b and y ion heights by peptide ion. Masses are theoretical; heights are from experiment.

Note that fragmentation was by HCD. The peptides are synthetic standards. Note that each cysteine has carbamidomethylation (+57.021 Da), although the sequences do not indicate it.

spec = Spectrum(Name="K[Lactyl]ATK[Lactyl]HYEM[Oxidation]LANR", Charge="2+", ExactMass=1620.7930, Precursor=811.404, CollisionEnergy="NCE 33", peak_list=[(175.119,0.52,"y1"),(272.160,0.84,"b2"),(289.162,0.21,"y2"),(360.199,0.36,"y3"),(373.208,0.77,"b3"),(473.283,0.30,"y4"),(525.245,0.32,"y8^2"),(573.324,0.20,"b4"),(620.318,0.15,"y5"),(625.303,0.23,"y9^2"),(675.827,0.30,"y10^2"),(710.383,0.53,"b5"),(711.346,0.13,"y11^2"),(749.361,0.45,"y6"),(873.446,0.27,"b6"),(912.424,0.85,"y7"),(1002.489,0.26,"b7"),(1049.483,1.00,"y8"),(1149.525,0.13,"b8"),(1249.599,0.19,"y9"),(1262.609,0.13,"b9"),(1350.647,0.17,"y10"),(1421.684,0.10,"y11")])

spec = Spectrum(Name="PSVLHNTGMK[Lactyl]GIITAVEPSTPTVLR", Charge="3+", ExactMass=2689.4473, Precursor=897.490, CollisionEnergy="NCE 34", peak_list=[(175.119,0.22,"y1"),(185.092,0.03,"b2"),(284.160,0.04,"b3"),(288.203,0.05,"y2"),(387.271,0.03,"y3"),(435.756,0.03,"y8^2"),(534.303,0.04,"b5"),(569.290,0.11,"b10^2"),(585.372,0.11,"y5"),(597.800,0.31,"b11^2"),(648.346,0.03,"b6"),(654.342,0.14,"b12^2"),(686.420,0.05,"y6"),(710.884,0.04,"b13^2"),(761.408,0.04,"b14^2"),(773.452,0.06,"y7"),(806.416,0.03,"b8"),(870.504,1.00,"y8"),(937.456,0.14,"b9"),(999.547,0.44,"y9"),(1098.615,0.31,"y10"),(1137.572,0.10,"b10"),(1169.652,0.16,"y11"),(1194.594,0.23,"b11"),(1270.700,0.26,"y12"),(1307.678,0.17,"b12"),(1383.784,0.11,"y13"),(1420.762,0.04,"b13")])

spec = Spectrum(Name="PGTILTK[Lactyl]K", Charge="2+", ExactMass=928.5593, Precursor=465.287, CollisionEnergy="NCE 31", peak_list=[(147.113,0.63,"y1"),(155.081,0.99,"b2"),(256.129,0.62,"b3"),(281.184,0.01,"y4^2"),(347.229,0.37,"y2"),(369.213,0.19,"b4"),(448.277,1.00,"y3"),(482.297,0.06,"b5"),(561.361,0.73,"y4"),(583.345,0.04,"b6"),(674.445,0.39,"y5"),(775.492,0.41,"y6"),(783.461,0.01,"b7"),(832.514,0.98,"y7")])

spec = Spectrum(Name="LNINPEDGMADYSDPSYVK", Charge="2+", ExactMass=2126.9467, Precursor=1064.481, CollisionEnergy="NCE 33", peak_list=[(147.113,0.07,"y1"),(228.134,1.00,"b2"),(246.181,0.08,"y2"),(341.218,0.14,"b3"),(409.245,0.05,"y3"),(455.261,0.07,"b4"),(496.277,0.03,"y4"),(552.314,0.02,"b5"),(593.329,0.91,"y5"),(708.356,0.06,"y6"),(795.388,0.10,"y7"),(796.384,0.04,"b7"),(837.354,0.05,"y15^2"),(958.452,0.18,"y8"),(984.445,0.02,"b9"),(1073.479,0.15,"y9"),(1144.516,0.16,"y10"),(1275.556,0.04,"y11"),(1332.578,0.18,"y12"),(1333.573,0.10,"b12"),(1447.605,0.12,"y13"),(1576.647,0.03,"y14"),(1673.700,0.26,"y15"),(1787.743,0.02,"y16")])

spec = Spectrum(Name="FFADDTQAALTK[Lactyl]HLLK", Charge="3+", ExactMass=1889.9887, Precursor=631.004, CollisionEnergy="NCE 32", peak_list=[(147.113,0.85,"y1"),(187.144,0.55,"y3^2"),(255.674,0.03,"y4^2"),(260.197,0.42,"y2"),(295.144,1.00,"b2"),(355.732,0.03,"y5^2"),(366.181,0.19,"b3"),(373.281,0.34,"y3"),(462.797,0.08,"y7^2"),(481.208,0.22,"b4"),(510.340,0.60,"y4"),(533.835,0.11,"y9^2"),(596.235,0.08,"b5"),(597.864,0.10,"y10^2"),(648.388,0.14,"y11^2"),(697.283,0.10,"b6"),(705.901,0.12,"y12^2"),(710.456,0.27,"y5"),(763.415,0.37,"y13^2"),(798.933,0.76,"y14^2"),(811.504,0.90,"y6"),(816.407,0.06,"b14^2"),(825.341,0.05,"b7"),(872.467,0.07,"y15^2"),(896.378,0.01,"b8"),(924.588,0.47,"y7"),(995.625,0.80,"y8"),(1066.662,0.92,"y9"),(1194.720,0.04,"y10"),(1295.768,0.08,"y11"),(1410.795,0.05,"y12"),(1525.822,0.07,"y13")])

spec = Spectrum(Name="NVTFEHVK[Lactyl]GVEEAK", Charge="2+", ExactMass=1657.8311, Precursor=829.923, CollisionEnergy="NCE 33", peak_list=[(147.113,0.21,"y1"),(218.150,0.33,"y2"),(315.166,1.00,"b3"),(347.193,0.32,"y3"),(462.235,0.16,"b4"),(476.235,0.54,"y4"),(575.304,0.53,"y5")])